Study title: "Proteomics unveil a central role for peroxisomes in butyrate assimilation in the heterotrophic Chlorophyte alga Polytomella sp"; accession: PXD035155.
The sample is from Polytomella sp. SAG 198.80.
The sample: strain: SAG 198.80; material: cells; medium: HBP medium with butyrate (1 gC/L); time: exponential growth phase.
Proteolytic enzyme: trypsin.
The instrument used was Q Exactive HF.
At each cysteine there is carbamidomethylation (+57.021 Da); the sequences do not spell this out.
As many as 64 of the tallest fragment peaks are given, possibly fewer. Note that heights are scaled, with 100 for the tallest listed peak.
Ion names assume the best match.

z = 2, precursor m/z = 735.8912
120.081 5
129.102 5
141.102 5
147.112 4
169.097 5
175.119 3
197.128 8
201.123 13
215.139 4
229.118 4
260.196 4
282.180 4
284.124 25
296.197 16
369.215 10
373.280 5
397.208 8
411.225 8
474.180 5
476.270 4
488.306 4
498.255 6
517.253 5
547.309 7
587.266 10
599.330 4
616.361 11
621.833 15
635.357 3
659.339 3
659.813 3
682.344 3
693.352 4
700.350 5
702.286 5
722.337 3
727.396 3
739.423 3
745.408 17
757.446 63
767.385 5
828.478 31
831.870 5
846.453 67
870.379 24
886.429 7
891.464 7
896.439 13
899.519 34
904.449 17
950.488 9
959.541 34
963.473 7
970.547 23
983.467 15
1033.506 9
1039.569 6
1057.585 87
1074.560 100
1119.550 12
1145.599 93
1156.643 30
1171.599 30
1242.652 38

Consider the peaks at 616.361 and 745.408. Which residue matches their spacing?
The spacing of 129.047 matches glutamate (E), whose residue mass is 129.043.

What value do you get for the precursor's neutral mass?
1469.768 Da, which is the difference m/z − 1.00728 multiplied by 2.

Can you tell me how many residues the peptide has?
Peptide length = 13 residues.

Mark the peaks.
{"147.112": "y(1)", "260.196": "y(2)", "373.280": "y(3)", "488.306": "y(4)", "616.361": "y(5)", "745.408": "y(6)", "846.453": "y(7)", "959.541": "y(8)", "1074.560": "y(9)", "1145.599": "y(10)", "1242.652": "y(11)", "621.833": "y(11)^2", "229.118": "b(2)", "397.208": "b(4)", "983.467": "b(9)", "129.102": "y(1)-H2O", "599.330": "y(5)-NH3", "727.396": "y(6)-H2O", "201.123": "a(2)", "369.215": "a(4)", "141.102": "internal PA-CO", "169.097": "internal PA", "197.128": "internal IT-H2O", "215.139": "internal IT", "282.180": "internal LPA", "284.124": "internal PAD", "474.180": "internal TEQD", "498.255": "internal PADIT"}

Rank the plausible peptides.
DLPADITEQDLLK [confident]

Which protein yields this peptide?
Tetrahydrofolate dehydrogenase/cyclohydrolase (A6XGU7, Polytomella parva), residues 92 to 104.

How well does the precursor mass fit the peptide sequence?
Using the theoretical m/z of 735.8879, one obtains an error of +4.4 ppm.

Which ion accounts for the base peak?
The annotation at m/z 1074.560 is y(9), which stands for the last 9 residues (DITEQDLLK), charge 1+.

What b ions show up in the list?
b2, b4 and b9.